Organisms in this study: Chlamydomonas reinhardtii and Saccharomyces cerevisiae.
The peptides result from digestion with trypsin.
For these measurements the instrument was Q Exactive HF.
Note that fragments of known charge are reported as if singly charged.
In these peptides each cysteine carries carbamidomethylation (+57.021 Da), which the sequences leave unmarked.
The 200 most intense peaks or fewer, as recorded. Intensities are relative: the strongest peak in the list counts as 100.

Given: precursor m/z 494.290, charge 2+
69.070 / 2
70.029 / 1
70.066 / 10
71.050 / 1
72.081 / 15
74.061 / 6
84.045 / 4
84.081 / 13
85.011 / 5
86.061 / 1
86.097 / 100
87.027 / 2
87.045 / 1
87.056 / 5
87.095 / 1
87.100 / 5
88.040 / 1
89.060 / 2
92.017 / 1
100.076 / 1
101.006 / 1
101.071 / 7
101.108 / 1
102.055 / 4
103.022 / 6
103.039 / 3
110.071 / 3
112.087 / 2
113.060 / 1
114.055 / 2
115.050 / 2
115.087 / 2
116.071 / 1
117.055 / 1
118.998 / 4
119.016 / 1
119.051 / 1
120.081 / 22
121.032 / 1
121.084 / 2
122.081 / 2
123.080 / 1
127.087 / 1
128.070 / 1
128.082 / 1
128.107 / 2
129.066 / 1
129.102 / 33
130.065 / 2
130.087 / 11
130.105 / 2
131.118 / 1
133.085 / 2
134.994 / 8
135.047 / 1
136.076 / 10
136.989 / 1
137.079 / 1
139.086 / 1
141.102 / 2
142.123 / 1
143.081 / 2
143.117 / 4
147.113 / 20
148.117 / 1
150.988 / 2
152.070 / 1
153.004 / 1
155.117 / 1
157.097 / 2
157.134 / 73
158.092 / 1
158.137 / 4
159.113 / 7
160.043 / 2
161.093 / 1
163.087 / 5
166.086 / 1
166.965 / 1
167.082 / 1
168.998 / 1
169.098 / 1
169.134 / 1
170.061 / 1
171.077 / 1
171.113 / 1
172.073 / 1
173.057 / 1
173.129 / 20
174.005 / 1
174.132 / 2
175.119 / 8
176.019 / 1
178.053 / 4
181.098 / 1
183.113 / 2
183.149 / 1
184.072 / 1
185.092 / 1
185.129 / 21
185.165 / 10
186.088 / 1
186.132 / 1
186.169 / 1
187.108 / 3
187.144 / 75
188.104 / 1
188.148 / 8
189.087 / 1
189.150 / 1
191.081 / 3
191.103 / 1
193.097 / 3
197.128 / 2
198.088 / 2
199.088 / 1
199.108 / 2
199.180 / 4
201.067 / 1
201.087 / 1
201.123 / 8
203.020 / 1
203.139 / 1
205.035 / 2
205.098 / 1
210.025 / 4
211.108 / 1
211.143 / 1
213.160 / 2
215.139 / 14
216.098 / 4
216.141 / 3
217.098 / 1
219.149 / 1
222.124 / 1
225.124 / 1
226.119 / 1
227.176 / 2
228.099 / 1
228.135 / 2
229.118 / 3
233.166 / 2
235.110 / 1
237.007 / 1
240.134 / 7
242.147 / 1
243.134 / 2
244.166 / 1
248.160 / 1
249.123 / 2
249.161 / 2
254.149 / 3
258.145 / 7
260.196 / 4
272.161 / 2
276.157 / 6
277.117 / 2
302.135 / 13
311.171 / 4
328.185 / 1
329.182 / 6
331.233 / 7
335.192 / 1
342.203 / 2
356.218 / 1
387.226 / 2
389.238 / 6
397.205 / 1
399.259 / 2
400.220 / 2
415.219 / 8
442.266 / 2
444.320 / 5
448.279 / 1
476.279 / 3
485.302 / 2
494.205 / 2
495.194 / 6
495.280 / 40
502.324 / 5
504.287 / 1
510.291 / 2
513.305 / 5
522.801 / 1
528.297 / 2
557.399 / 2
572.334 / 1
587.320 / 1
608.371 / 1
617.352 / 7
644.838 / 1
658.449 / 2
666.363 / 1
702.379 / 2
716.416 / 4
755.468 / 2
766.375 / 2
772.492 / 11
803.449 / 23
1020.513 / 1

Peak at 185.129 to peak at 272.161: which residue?
The peaks are 87.032 apart, matching serine (S) with residue mass 87.032.

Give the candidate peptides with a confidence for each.
ALSVDLLEK (0.99)

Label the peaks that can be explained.
86.097 imm(L/I); 157.134 a2; 129.102 y1-H2O; 803.449 y7; 185.129 b2; 147.113 y1; 72.081 imm(V); 84.081 imm(K-NH3); 302.135 int SVD; 130.087 y1-NH3; 415.219 int LSVD; 617.352 y5; 258.145 y2-H2O; 276.157 y2; 389.238 y3; 502.324 y4; 158.137 a2 13C; 84.045 imm(E-H2O); 102.055 imm(E); 716.416 y6; 254.149 b3-H2O; 272.161 b3; 342.203 int DLL; 485.302 y4-NH3; 130.105 y1-H2O 13C; 186.132 b2 13C; 148.117 y1 13C; 244.166 a3; 328.185 int VDL; 88.040 imm(D); 101.108 imm(K); 356.218 int LLE

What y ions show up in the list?
y1, y2, y3, y4, y5, y6 and y7.